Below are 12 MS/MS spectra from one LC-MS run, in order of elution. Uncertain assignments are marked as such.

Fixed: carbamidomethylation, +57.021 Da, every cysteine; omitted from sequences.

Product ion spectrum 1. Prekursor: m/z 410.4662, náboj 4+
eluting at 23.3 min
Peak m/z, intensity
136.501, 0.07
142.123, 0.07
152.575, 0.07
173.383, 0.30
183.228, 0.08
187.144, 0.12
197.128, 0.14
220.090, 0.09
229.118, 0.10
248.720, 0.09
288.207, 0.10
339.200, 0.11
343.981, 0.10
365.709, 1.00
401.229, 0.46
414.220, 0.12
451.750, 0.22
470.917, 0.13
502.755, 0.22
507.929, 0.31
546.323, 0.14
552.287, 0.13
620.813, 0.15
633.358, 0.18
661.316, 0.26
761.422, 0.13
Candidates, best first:
* VEGIHVGASKEDQ(+0.98)LR, probability 85%
* none of these, probability 15%
Identified fragments: 229.118 = b2, 288.207 = y2, 414.220 = y11^3, 470.917 = y13^3, 502.755 = y9^2, 552.287 = y10^2, 620.813 = y11^2, 661.316 = y5

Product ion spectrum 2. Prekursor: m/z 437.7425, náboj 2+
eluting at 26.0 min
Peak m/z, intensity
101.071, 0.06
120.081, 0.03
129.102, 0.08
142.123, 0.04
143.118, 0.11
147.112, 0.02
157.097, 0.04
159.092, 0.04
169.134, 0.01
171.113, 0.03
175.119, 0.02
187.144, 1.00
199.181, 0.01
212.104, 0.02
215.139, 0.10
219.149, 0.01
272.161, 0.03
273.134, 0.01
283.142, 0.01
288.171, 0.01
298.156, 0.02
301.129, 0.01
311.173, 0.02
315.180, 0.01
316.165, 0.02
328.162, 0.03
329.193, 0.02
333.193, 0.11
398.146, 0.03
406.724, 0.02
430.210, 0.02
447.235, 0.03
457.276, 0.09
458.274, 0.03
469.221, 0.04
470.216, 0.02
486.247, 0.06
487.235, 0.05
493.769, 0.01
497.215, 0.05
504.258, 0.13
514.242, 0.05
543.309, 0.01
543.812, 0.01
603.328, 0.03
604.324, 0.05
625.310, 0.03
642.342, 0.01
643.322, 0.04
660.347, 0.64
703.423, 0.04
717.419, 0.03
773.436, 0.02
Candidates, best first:
* TIGVGNWK, probability 99%
Identified fragments: 129.102 = y1-18, 143.118 = internal IG-28, 147.112 = y1, 157.097 = internal GV, 159.092 = W immonium, 171.113 = internal IG, 187.144 = a2, 215.139 = b2, 272.161 = b3, 273.134 = internal NW-28, 301.129 = internal NW, 315.180 = y2-18, 316.165 = y2-17, 328.162 = internal GVGN, 333.193 = y2, 430.210 = y3-17, 447.235 = y3, 486.247 = y4-18, 487.235 = y4-17, 504.258 = y4, 603.328 = y5, 643.322 = y6-17, 660.347 = y6, 773.436 = y7

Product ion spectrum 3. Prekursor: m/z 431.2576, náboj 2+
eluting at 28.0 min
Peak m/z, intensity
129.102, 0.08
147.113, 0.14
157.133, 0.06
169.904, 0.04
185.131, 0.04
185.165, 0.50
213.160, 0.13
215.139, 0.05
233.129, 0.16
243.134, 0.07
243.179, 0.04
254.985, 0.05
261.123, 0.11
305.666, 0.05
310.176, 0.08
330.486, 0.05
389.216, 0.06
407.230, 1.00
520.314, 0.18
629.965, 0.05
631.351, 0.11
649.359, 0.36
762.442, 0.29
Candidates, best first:
* VLELFQI, probability 98%
Identified fragments: 185.165 = a2, 213.160 = b2, 243.134 = y2-17, 407.230 = y3, 520.314 = y4, 631.351 = y5-18, 649.359 = y5, 762.442 = y6

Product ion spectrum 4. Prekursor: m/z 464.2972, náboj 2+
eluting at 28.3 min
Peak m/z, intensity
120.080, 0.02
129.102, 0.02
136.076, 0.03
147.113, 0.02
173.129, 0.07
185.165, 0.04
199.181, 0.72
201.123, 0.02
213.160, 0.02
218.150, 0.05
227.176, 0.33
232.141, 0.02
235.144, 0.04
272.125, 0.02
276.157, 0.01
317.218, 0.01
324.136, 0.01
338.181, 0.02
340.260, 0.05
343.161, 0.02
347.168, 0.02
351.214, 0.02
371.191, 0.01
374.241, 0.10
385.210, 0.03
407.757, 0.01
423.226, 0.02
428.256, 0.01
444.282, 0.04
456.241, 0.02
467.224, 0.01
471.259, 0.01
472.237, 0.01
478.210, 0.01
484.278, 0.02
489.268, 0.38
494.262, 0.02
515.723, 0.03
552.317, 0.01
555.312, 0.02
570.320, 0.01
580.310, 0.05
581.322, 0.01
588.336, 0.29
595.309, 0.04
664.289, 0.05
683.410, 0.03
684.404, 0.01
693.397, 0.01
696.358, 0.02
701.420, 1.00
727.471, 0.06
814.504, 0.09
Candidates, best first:
* LILVN(+0.98)GVAK, probability 99%
Identified fragments: 129.102 = y1-18, 147.113 = y1, 185.165 = internal LV-28, 199.181 = a2, 201.123 = y2-17, 213.160 = internal LV, 218.150 = y2, 227.176 = b2, 272.125 = internal VN(+0.98)G, 317.218 = y3, 340.260 = b3, 343.161 = internal N(+0.98)GVA, 351.214 = y7^2, 371.191 = internal VN(+0.98)GV, 374.241 = y4, 385.210 = internal LVN(+0.98)G, 407.757 = y8^2, 472.237 = y5-17, 489.268 = y5, 588.336 = y6, 701.420 = y7, 814.504 = y8

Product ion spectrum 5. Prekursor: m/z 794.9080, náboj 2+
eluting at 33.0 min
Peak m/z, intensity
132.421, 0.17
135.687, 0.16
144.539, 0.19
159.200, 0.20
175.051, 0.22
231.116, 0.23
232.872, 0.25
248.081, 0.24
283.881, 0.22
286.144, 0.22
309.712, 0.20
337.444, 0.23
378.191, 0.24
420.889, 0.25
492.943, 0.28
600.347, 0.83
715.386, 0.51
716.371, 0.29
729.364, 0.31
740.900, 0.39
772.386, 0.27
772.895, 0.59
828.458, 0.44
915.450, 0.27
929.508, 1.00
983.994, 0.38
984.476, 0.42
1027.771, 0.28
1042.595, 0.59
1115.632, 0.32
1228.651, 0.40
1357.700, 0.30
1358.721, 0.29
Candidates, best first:
* VMEGEITIDPSIAGR with an M+1 precursor, probability 99%
Identified fragments: 231.116 = b2, 600.347 = y6, 828.458 = y8, 929.508 = y9, 1042.595 = y10, 1228.651 = y12, 1357.700 = y13

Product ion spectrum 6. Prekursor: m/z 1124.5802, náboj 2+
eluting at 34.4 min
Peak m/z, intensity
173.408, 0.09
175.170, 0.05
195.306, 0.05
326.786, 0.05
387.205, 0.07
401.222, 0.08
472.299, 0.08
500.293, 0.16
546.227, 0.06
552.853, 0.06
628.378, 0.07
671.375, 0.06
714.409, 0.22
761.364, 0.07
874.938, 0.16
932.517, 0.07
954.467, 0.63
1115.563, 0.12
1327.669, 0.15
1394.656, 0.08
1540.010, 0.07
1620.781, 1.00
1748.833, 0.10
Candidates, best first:
* VVGMLKPEYEEIVTGEAEVR, probability 90%
Identified fragments: 387.205 = b4, 401.222 = internal VGML, 500.293 = b5, 628.378 = b6, 761.364 = y7, 874.938 = y15^2, 1115.563 = parent-18^2, 1394.656 = y12, 1620.781 = y14

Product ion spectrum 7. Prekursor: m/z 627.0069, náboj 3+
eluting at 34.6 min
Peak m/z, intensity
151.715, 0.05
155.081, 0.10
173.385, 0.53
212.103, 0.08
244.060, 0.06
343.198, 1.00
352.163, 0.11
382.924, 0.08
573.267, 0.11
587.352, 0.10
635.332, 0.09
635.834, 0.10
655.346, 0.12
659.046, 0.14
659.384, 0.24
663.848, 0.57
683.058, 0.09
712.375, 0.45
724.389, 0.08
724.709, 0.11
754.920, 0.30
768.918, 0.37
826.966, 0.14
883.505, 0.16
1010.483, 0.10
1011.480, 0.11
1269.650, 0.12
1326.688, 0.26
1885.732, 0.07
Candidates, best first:
* VDHPLHLGVTEAGPLPGGL, probability 90%
Identified fragments: 155.081 = internal GP, 212.103 = internal PGG, 343.198 = y4, 352.163 = b3, 635.332 = b12^2, 635.834 = b12^2+i, 663.848 = b13^2, 712.375 = b14^2, 768.918 = b15^2, 1326.688 = b13

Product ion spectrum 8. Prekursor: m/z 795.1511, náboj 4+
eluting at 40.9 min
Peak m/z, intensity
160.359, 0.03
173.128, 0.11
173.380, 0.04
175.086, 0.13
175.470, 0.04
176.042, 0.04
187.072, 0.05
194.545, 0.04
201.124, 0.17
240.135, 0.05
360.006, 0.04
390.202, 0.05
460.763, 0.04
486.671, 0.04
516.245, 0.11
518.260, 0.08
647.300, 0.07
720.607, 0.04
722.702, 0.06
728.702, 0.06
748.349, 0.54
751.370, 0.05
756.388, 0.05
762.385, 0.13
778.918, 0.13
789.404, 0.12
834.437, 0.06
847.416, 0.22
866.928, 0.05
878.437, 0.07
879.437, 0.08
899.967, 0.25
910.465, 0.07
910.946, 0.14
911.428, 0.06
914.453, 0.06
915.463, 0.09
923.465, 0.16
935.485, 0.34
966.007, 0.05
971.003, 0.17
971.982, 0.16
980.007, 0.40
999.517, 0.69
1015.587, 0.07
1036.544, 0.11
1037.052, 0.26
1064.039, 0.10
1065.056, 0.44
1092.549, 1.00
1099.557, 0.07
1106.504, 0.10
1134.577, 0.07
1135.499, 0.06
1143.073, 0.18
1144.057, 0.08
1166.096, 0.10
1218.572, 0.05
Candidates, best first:
* ISDIHDLPSATFGPHGSLLLGW(+15.99)VTEQGDAK, probability 40%
* none of these, probability 60%
Identified fragments: 173.128 = a2, 201.124 = b2, 390.202 = y4, 516.245 = y9-18^2, 518.260 = y5, 647.300 = y6, 748.349 = y7, 847.416 = y8, 866.928 = b17^2, 914.453 = b18-18^2, 923.465 = b18^2, 971.003 = b19-18^2, 980.007 = b19^2, 1036.544 = b20^2, 1037.052 = b20^2+i, 1065.056 = b21^2, 1106.504 = y10, 1144.057 = y22^2, 1166.096 = b22^2

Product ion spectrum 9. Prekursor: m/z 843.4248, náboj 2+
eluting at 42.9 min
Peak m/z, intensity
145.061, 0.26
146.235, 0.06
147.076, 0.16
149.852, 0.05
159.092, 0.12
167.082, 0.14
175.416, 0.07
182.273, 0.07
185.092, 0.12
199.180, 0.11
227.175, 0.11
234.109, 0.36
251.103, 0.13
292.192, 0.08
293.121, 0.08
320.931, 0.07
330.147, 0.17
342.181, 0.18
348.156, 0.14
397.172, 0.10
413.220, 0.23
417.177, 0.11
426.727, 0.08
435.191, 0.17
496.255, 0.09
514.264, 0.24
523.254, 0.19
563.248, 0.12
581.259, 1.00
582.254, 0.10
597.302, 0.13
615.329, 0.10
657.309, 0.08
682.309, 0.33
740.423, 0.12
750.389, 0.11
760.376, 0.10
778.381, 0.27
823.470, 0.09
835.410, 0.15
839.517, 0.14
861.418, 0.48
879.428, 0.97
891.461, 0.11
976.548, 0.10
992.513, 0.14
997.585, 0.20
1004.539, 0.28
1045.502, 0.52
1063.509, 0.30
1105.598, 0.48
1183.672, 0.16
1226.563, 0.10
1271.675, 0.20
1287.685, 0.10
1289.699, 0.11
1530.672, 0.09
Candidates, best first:
* LLPPFATTYTPSYSGA, probability 90%
Identified fragments: 147.076 = y2, 199.180 = a2, 227.175 = b2, 234.109 = y3, 330.147 = internal PSY-18, 342.181 = internal PPF, 348.156 = internal PSY, 397.172 = y4, 413.220 = internal PPFA, 435.191 = internal PSYS, 514.264 = internal PPFAT, 563.248 = y6-18, 581.259 = y6, 682.309 = y7, 740.423 = b7, 823.470 = b8-18, 976.548 = a9, 1004.539 = b9, 1105.598 = b10, 1271.675 = b12-18, 1289.699 = b12

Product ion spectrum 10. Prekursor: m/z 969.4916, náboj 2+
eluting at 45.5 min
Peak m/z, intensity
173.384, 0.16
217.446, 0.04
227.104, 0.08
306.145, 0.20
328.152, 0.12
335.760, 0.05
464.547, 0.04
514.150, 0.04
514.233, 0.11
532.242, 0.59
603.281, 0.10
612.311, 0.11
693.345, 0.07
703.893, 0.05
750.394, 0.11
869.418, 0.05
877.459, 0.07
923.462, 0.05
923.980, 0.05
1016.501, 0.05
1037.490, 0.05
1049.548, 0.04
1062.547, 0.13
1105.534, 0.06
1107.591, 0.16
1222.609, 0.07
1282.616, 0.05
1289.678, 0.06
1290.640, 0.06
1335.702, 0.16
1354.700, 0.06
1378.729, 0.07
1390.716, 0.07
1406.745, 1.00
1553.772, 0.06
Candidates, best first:
* LHGVTQNPFLDLAPETW, probability 90%
Identified fragments: 227.104 = internal PE, 306.145 = y2, 328.152 = internal PET, 514.233 = y4-18, 532.242 = y4, 603.281 = y5, 750.394 = b7, 1107.591 = b10, 1222.609 = b11, 1335.702 = b12, 1406.745 = b13

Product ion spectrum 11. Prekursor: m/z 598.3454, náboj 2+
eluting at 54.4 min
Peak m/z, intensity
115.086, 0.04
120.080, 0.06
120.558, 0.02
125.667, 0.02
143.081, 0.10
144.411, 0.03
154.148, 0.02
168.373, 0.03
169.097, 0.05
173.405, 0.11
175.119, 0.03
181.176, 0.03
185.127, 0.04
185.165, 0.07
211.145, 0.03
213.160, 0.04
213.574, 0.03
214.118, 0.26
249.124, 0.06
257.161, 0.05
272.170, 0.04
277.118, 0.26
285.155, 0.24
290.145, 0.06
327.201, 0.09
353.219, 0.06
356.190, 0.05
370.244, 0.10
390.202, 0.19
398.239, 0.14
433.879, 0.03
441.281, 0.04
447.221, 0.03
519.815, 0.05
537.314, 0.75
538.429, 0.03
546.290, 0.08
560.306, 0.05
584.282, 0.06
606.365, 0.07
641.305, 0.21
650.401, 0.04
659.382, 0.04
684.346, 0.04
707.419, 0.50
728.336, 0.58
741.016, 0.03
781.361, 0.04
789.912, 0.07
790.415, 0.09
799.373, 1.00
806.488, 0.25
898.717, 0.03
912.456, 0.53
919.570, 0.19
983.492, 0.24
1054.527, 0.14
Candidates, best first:
* FQ(+0.98)LVGIPPAPR, probability 99%
Identified fragments: 120.080 = F immonium, 175.119 = y1, 249.124 = a2, 272.170 = y2, 277.118 = b2, 390.202 = b3, 537.314 = y5, 546.290 = b5, 650.401 = y6, 659.382 = b6, 707.419 = y7, 806.488 = y8, 919.570 = y9

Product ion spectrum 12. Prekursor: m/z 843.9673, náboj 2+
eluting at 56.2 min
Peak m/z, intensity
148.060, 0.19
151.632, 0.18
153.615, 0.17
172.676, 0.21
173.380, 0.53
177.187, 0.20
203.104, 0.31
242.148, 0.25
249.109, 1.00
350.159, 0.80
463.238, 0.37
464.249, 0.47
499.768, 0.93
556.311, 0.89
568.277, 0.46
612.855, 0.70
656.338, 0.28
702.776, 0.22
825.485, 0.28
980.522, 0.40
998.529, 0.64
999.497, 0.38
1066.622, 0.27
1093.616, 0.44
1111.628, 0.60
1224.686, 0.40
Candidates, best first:
* SALQNAASIAALLLTTE, probability 90%
Identified fragments: 148.060 = y1, 203.104 = internal TT, 242.148 = internal LQ, 249.109 = y2, 350.159 = y3, 463.238 = y4, 568.277 = b6-17, 656.338 = b7, 980.522 = b11-18, 998.529 = b11, 1093.616 = b12-18, 1111.628 = b12, 1224.686 = b13

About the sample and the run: Sample organism: Ferrimicrobium acidiphilum DSM 19497. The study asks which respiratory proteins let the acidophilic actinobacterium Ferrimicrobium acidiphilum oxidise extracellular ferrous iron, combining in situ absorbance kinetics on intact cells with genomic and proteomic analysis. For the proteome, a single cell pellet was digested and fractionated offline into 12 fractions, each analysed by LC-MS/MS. Digested with trypsin. Instrument and fragmentation method: Orbitrap Fusion, HCD.